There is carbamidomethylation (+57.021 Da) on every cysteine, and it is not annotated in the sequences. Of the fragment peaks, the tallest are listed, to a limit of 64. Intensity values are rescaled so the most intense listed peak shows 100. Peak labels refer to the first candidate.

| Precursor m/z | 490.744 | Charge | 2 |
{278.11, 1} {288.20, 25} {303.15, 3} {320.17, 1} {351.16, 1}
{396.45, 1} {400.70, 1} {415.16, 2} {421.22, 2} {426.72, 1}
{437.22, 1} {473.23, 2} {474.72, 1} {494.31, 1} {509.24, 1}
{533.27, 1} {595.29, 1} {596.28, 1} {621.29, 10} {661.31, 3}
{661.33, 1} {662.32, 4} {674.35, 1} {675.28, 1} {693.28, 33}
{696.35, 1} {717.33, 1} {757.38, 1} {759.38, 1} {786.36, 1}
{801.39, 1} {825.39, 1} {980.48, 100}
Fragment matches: y2 (288.20), b2-NH3 (303.15), b2 (320.17), y6-NH3^2 (400.70), a3 (421.22), y5 (661.31), b5-H2O (675.28), b5 (693.28), precursor (980.48)
Best match: YREEDLR (60%)
Neutral mass: 979.473 Da

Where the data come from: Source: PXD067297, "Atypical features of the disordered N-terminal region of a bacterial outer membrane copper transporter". The biological source of the sample is Caulobacter vibrioides NA1000. Experimental condition: strain: NA1000; medium: PYE. The proteins underwent trypsin digestion. Instrument for these spectra: timsTOF Pro.